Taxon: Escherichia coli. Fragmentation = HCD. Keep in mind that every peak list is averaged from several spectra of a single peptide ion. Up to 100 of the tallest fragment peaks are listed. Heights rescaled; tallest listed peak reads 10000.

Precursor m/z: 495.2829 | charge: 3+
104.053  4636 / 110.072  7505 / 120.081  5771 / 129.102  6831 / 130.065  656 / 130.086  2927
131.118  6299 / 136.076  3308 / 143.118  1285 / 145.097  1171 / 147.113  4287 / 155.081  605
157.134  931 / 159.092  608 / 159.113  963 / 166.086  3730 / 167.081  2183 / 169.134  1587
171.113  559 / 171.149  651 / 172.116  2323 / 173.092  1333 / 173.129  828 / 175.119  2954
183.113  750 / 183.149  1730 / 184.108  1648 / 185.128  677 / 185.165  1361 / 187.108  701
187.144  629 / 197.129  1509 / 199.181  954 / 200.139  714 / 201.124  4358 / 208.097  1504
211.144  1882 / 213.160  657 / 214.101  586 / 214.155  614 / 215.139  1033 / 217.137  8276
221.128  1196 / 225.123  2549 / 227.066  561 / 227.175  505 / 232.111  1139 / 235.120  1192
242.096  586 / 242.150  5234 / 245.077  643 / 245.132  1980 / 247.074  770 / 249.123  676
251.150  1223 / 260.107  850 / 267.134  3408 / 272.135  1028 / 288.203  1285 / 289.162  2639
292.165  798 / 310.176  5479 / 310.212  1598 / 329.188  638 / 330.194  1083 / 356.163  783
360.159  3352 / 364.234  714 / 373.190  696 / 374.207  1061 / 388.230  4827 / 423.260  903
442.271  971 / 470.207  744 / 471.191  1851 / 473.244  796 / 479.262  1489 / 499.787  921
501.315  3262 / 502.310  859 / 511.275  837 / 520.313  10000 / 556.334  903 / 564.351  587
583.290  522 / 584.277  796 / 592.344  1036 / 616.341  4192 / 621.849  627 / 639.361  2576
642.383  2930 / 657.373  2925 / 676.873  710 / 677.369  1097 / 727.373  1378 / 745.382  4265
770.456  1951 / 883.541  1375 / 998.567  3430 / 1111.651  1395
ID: IQMLDLLHPIYK [confident]
Modifications: none
Formula: C70H114N16O17S
Calculated monoisotopic mass: 1482.8269 Da
Backbone bonds with an ion: 10 of 11
Protein match: S-adenosylmethionine synthase (metK, P0A817)
Peak assignments: 104.053 imm(M), 110.072 imm(H), 129.102 y1-H2O+, 130.086 y1-NH3+, 136.076 imm(Y), 147.113 y1+, 214.155 a2+, 225.123 b2-NH3+, 242.150 b2+, 292.165 y2-H2O+, 310.176 y2+, 329.188 y5++, 356.163 b3-NH3+, 360.159 internal MLD, 364.234 internal LLH, 373.190 b3+, 374.207 internal PIY, 423.260 y3+, 442.271 y7++, 473.244 internal MLDL, 479.262 internal DLLH, 499.787 y8++, 502.310 y4-H2O+, 511.275 internal HPIY, 520.313 y4+, 556.334 y9++, 583.290 b5-H2O+, 584.277 b5-NH3+, 621.849 y10++, 657.373 y5+, 676.873 y11-H2O++, 677.369 y11-NH3++, 770.456 y6+, 883.541 y7+, 998.567 y8+, 1111.651 y9+